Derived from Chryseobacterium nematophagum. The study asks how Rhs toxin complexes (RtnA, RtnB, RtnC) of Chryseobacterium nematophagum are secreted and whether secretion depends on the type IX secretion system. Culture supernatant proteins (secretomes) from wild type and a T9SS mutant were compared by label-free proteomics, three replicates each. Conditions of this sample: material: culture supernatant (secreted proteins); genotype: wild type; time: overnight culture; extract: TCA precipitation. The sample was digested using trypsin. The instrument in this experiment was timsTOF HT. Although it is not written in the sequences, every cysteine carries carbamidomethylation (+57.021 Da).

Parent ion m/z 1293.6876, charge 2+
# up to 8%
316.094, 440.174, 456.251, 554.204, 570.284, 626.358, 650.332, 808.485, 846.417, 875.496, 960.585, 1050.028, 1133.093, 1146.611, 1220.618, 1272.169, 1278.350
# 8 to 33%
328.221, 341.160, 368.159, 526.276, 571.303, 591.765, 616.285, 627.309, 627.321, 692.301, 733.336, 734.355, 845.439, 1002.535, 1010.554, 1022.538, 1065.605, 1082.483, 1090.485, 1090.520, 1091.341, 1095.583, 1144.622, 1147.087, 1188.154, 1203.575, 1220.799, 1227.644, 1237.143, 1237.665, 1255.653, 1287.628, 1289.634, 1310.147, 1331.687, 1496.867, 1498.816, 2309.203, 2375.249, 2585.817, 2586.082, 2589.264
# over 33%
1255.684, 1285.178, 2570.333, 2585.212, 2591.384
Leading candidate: NPSSALYLEDLKPGVYVITFTMK
Match probability: 0.99
PTMs: none | Molecular formula: C120H188N26O35S | Theoretical neutral mass: 2585.3451 Da | Error: +6.0 ppm | Intensity explained: 36% | Bond coverage: 11 of 22 | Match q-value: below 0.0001 | Organism: Chryseobacterium nematophagum | Measured neutral mass: 2585.361 Da | Stretches of unproven order: N1-P2, S4-L6, Y7-D10, P13-V15, Y16-I18, F20-T21
What each peak is:
526.276 → y4
627.321 → y5
1002.535 → y8
1255.684 → y11
1496.867 → y13
1144.622 → y20²⁺
2375.249 → y21
1188.154 → y21²⁺
570.284 → b6
1090.520 → b10
1203.575 → b11
1331.687 → b12
2309.203 → b21
1220.618 → b22²⁺
1237.665 → y11-H2O
1227.644 → y22-H2O²⁺
368.159 → b4-H2O
440.174 → b5-NH3
1022.538 → b19-NH3²⁺
1095.583 → b20-H2O²⁺
1146.611 → b21-NH3²⁺
1285.178 → precursor-NH3²⁺